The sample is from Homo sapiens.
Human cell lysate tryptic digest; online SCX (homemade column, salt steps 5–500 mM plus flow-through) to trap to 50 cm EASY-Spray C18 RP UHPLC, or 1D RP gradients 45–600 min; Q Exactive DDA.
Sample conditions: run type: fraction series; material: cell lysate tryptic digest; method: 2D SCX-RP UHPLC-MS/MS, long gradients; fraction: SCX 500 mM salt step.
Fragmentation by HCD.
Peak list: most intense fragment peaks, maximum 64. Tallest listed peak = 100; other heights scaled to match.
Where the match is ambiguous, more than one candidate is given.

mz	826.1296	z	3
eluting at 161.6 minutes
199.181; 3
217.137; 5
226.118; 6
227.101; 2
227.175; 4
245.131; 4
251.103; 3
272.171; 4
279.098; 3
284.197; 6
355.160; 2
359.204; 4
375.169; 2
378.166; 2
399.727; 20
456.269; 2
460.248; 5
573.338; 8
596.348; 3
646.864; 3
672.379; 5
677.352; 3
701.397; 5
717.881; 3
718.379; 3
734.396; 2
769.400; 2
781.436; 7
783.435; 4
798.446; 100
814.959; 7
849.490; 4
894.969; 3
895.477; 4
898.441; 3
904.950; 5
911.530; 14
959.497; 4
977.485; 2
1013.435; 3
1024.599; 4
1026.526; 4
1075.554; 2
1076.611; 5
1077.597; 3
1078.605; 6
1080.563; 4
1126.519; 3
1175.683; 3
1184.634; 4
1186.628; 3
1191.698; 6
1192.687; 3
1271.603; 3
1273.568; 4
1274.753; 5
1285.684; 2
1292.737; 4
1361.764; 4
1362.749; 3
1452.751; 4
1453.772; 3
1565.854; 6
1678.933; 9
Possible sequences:
- GLLVNFHPSILTC(cam)LLPQLTSPR	0.99
Calculated monoisotopic mass: 2475.3672 Da
Backbone bonds with an ion: 12 of 21
Precursor neutral mass: 2475.367 Da
Fragment annotation:
* 199.181 = int. LL-28
* 226.118 = int. PQ
* 227.175 = int. LL
* 272.171 = y2
* 284.197 = b3
* 359.204 = y3
* 375.169 = int. LTC(cam)
* 399.727 = y7(2+)
* 456.269 = y8(2+)
* 460.248 = y4
* 573.338 = y5
* 596.348 = b11(2+)
* 646.864 = b12(2+)
* 701.397 = y6
* 717.881 = b13-18(2+)
* 718.379 = b13-17(2+)
* 781.436 = b7
* 783.435 = b14(2+)
* 798.446 = y7
* 911.530 = y8
* 1078.605 = b10
* 1184.634 = y10
* 1191.698 = b11
* 1285.684 = y11
* 1292.737 = b12
* 1565.854 = b14
* 1678.933 = b15